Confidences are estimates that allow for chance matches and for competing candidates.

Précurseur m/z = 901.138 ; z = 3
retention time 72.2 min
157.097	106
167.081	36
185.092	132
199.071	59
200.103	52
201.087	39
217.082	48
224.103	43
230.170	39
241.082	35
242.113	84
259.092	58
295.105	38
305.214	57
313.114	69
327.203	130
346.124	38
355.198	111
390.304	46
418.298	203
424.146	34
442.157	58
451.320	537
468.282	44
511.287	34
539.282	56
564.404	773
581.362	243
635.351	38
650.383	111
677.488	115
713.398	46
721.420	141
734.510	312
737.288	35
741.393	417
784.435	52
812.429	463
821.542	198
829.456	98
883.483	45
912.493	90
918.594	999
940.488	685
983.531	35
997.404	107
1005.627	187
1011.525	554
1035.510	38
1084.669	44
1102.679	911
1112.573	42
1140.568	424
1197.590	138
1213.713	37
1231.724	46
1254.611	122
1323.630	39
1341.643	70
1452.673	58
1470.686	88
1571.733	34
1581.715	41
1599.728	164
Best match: (+304.21)-LYC(+57.02)AQAEGGSEEPSPSGILK(+304.21), probability 0.99
Modifications: a TMTpro tag on the N-terminus, carbamidomethylation on C3 and a TMTpro tag on K20
Share of listed intensity explained: 90%
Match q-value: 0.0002
Observed mass: 2700.392 Da
Peaks accounted for: {"157.10": "int. PS-CO", "167.08": "int. PS-H2O", "185.09": "int. PS", "199.07": "int. SE-H2O", "200.10": "int. AQ", "201.09": "int. AE", "217.08": "int. SE", "224.10": "int. PSG-H2O", "241.08": "int. EE-H2O", "242.11": "int. PSG", "259.09": "int. EE", "305.21": "tag ion", "346.12": "int. SEE", "355.20": "int. PSGI", "390.30": "a1", "418.30": "b1", "451.32": "y1", "468.28": "int. PSGIL", "539.28": "int. PSPSGI", "564.40": "y2", "581.36": "b2", "677.49": "y3", "713.40": "a3", "734.51": "y4", "741.39": "b3", "784.44": "a4", "812.43": "b4", "821.54": "y5", "912.49": "a5", "918.59": "y6", "940.49": "b5", "983.53": "a6", "1005.63": "y7", "1011.53": "b6", "1084.67": "y8-H2O", "1102.68": "y8", "1112.57": "a7", "1140.57": "b7", "1197.59": "b8", "1213.71": "y9-H2O", "1231.72": "y9", "1254.61": "b9", "1323.63": "b10-H2O", "1341.64": "b10", "1452.67": "b11-H2O", "1470.69": "b11", "1571.73": "a12", "1581.72": "b12-H2O", "1599.73": "b12"}

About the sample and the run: This one is from Rattus norvegicus. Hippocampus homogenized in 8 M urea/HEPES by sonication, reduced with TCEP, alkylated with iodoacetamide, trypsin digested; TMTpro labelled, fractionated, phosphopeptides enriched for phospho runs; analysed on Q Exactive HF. Sample details: material: hippocampus; time: aged (70 weeks old at start); tmt mix: ethanol gavage and water gavage rats; fraction: 1. The proteins were cleaved with trypsin. The mass spectrometer was Q Exactive HF.